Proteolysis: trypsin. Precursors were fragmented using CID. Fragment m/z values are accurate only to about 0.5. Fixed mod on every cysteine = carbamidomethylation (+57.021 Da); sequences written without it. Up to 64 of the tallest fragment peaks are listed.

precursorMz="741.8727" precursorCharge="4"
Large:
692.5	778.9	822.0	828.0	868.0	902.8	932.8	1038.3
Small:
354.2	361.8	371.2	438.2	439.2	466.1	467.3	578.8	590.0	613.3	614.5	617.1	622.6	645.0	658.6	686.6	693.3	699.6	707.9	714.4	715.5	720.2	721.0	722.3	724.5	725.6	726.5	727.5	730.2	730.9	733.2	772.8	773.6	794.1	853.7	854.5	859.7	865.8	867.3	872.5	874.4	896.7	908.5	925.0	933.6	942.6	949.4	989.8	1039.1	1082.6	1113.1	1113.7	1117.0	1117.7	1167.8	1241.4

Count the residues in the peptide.
Peptide length = 25 residues.

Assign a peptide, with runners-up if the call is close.
  QLEIFTGTPIMFTAVHNINDDRFER [almost certain, 99%]

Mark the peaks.
- 828.0: y21+++
- 692.5: y17+++
- 1038.3: y17++
- 822.0: y21-H2O+++
- 778.9: y20+++
- 932.8: y15++
- 867.3: y14++
- 794.1: y13++
- 707.9: y11++
- 872.5: b8-H2O
- 1167.8: y20++
- 908.5: y23+++
- 361.8: y5++
- 467.3: b4-NH3
- 865.8: y22+++
- 658.6: y10++
- 622.6: y15+++
- 1113.1: b20-H2O++
- 989.8: y16++
- 714.4: b6-H2O
- 1117.0: y19++
- 354.2: b3-NH3
- 1241.4: y21++
- 722.3: y5
- 1082.6: b10-H2O
- 613.3: b5-H2O
- 371.2: b3

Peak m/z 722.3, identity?
The peak at m/z 722.3 is assigned to y5, which represents the last 5 residues (DRFER), charge 1+.

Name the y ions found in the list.
y5, y10, y11, y13, y14, y15, y16, y17, y19, y20, y21, y22 and y23.

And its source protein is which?
Putative 5'(3')-deoxyribonucleotidase (SAV0725, P66840), residues 139 to 163.

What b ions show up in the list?
b3.